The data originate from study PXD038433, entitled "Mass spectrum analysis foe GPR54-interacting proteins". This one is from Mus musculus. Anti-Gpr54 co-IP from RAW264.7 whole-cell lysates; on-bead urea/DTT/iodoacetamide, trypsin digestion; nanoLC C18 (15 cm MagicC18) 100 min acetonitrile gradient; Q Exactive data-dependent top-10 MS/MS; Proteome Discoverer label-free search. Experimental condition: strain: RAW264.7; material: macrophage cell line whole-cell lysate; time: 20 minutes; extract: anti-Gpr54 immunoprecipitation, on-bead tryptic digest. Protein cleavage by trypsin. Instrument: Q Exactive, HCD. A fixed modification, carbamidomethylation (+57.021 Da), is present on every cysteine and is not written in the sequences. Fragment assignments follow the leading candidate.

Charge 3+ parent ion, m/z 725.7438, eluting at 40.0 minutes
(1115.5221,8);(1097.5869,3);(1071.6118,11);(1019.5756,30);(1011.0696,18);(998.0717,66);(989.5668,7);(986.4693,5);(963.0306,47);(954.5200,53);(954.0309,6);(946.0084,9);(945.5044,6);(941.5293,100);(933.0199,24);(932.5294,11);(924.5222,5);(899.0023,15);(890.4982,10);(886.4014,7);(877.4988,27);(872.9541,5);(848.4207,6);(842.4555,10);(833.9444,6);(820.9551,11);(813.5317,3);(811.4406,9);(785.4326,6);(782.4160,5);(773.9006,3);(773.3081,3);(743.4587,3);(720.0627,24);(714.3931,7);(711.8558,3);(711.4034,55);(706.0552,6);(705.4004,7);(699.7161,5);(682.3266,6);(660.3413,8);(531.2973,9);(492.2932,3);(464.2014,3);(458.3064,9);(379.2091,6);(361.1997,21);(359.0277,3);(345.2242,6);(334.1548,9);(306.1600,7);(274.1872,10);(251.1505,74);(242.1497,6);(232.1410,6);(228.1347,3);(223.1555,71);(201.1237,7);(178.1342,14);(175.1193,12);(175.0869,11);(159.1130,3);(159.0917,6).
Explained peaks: y1+ = 175.1193 | y2+ = 232.1410 | y3+ = 345.2242 | y4+ = 458.3064 | y6+ = 743.4587 | y14++ = 842.4555 | y15++ = 899.0023 | y16++ = 963.0306 | y17++ = 1019.5756 | b2+ = 251.1505 | b3+ = 379.2091 | b4+ = 492.2932 | b9++ = 531.2973 | b11++ = 660.3413 | b13++ = 773.9006 | y9-NH3+ = 1097.5869 | y14-NH3++ = 833.9444 | y15-NH3++ = 890.4982 | y16-H2O++ = 954.0309 | y16-NH3++ = 954.5200 | y17-NH3++ = 1011.0696 | b3-H2O+ = 361.1997 | a2+ = 223.1555 | prec-NH3+++ = 720.0627 | internal LN = 228.1347 | internal LQ = 242.1497
Candidate sequences:
1. HLQLAIRNDEELNK[+43.0058]LLGR | highly likely
Modified residues: carbamylation on K14
Formula: C93H159N31O29
Error: +8.1 ppm
Backbone bonds with an ion: 12 of 17
Residues whose order the peaks leave open: A5-D9